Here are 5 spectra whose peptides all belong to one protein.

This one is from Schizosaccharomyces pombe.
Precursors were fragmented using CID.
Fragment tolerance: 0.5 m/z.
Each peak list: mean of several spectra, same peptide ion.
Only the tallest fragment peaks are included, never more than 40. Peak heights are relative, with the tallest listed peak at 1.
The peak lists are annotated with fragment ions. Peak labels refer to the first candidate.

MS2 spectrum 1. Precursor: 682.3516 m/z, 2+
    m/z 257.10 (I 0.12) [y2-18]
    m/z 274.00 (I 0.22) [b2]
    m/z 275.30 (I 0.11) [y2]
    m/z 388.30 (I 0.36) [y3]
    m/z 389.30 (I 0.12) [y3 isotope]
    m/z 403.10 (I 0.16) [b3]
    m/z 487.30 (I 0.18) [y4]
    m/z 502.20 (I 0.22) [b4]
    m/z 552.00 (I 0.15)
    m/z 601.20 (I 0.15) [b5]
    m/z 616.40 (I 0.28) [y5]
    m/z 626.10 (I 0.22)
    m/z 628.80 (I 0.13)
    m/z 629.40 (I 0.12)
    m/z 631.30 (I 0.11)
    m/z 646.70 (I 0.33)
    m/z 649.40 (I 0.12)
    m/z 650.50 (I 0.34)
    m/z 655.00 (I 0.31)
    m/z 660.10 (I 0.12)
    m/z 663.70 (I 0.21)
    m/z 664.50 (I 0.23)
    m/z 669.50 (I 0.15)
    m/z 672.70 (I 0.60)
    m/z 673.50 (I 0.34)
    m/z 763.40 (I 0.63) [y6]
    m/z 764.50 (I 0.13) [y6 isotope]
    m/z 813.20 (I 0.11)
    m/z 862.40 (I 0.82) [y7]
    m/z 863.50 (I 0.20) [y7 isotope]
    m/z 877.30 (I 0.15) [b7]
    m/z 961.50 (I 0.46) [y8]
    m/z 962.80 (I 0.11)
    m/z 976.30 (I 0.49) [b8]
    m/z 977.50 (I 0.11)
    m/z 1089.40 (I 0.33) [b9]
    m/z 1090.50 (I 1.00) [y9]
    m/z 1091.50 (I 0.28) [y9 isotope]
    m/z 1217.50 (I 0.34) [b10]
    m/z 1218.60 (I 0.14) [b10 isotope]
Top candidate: LC(cam)EVVM(ox)EVLQK
Certainty: 99%
Competing matches: none close

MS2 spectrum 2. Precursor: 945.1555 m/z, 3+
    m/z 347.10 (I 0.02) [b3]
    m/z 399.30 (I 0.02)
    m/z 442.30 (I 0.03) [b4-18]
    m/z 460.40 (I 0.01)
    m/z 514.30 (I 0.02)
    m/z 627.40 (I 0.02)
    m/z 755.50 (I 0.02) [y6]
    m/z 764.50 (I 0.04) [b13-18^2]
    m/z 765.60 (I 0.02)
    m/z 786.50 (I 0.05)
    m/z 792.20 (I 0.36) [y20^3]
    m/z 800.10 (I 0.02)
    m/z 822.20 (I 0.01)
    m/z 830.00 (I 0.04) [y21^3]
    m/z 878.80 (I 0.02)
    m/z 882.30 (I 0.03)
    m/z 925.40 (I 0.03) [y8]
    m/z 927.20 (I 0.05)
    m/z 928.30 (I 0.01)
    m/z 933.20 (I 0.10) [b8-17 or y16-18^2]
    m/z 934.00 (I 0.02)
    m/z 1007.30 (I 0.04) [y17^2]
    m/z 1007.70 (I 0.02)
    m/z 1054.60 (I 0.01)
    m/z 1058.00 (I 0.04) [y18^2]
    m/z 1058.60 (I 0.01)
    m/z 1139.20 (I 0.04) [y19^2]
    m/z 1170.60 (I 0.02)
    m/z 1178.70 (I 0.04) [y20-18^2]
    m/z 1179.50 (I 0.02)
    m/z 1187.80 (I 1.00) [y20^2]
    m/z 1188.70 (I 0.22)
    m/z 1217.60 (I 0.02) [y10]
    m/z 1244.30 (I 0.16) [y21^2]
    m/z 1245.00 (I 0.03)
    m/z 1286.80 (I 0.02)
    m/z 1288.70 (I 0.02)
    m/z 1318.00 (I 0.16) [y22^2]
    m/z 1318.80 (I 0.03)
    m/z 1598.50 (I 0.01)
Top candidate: QAFLPYTEQLIQLAYEGIQIDHSR
Certainty: 99%
Competing matches: none close

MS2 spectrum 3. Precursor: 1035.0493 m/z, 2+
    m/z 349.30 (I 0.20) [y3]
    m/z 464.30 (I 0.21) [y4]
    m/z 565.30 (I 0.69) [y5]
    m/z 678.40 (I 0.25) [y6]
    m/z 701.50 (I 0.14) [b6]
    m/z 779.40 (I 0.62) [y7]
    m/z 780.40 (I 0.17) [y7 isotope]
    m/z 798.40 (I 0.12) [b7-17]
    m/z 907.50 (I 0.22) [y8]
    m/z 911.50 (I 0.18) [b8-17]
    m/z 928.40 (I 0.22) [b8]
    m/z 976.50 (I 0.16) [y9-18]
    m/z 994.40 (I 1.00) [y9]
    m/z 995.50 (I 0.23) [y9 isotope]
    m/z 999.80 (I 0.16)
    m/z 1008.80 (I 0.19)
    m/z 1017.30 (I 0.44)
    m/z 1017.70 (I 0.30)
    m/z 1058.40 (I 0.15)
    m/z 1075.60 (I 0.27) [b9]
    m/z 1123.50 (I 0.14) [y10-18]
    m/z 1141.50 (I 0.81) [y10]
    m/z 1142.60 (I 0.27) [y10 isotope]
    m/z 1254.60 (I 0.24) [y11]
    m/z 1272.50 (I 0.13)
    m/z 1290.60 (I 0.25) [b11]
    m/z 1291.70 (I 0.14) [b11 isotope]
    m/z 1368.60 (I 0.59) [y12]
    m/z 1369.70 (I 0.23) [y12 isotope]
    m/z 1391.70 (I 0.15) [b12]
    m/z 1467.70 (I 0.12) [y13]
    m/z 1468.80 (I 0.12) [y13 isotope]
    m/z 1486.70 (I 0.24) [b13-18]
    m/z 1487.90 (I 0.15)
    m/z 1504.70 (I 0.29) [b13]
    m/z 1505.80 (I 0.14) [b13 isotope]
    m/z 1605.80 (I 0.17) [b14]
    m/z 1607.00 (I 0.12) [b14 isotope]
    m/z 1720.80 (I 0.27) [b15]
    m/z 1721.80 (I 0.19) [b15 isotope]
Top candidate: LLLDFVNLFSQTITDSSR
Certainty: 99%
Competing matches: none close

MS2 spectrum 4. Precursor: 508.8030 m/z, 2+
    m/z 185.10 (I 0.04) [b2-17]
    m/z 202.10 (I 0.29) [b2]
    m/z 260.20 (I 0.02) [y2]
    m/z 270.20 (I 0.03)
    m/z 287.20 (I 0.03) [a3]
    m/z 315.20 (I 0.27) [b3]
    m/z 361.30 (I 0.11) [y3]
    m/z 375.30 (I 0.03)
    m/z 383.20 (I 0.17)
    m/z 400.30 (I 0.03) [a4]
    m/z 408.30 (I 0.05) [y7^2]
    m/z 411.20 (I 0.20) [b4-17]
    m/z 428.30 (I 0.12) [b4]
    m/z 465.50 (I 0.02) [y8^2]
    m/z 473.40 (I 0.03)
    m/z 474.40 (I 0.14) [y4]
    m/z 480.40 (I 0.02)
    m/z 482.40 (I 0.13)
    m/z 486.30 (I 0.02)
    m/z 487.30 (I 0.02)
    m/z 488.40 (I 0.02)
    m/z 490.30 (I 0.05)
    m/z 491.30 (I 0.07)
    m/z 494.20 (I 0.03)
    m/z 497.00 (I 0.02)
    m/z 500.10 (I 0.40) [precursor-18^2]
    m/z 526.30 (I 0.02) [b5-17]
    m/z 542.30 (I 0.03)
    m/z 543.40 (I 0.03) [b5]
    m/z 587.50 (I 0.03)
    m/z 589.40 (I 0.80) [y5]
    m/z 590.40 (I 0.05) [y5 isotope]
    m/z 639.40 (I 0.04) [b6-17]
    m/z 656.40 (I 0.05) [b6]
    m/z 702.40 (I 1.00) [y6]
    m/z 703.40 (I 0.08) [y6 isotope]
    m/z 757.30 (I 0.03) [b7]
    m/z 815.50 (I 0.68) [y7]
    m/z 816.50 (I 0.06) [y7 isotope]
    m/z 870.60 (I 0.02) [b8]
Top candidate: SNLLDITLK
Certainty: 99%
Competing matches: none close

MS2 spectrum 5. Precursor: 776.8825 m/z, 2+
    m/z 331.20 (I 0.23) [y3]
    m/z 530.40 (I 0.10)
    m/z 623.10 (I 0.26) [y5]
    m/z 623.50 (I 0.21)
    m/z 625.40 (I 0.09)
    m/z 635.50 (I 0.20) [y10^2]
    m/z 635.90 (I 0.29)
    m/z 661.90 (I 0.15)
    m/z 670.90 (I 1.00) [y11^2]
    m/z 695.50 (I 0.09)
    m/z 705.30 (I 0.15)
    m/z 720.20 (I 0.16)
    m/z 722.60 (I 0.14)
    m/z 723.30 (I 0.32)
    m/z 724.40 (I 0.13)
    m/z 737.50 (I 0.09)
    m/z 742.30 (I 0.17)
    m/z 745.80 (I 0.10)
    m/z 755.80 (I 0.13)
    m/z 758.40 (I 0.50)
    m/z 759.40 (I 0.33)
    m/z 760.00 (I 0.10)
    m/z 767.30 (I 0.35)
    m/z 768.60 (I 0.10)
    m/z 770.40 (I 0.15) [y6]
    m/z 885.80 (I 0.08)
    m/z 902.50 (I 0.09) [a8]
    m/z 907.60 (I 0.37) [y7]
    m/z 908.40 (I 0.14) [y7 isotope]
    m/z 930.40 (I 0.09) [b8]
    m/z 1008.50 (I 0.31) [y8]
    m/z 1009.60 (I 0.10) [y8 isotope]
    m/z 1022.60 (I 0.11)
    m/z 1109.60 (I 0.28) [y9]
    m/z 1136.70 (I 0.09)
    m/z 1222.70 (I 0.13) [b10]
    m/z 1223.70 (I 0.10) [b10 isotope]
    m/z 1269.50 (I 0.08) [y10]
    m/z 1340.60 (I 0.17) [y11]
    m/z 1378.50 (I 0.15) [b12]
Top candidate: LVAC(cam)TTHFYEGVR
Certainty: 99%
Competing matches: none close

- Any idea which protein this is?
  Probable importin subunit beta-4 (kap123, O60100).

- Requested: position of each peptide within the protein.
  SNLLDITLK (86-94), LLLDFVNLFSQTITDSSR (160-177), QAFLPYTEQLIQLAYEGIQIDHSR (546-569), LVACTTHFYEGVR (685-697), LCEVVMEVLQK (784-794).

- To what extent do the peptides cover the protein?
  The sequence coverage is 75 of 1067 residues, equal to 7%.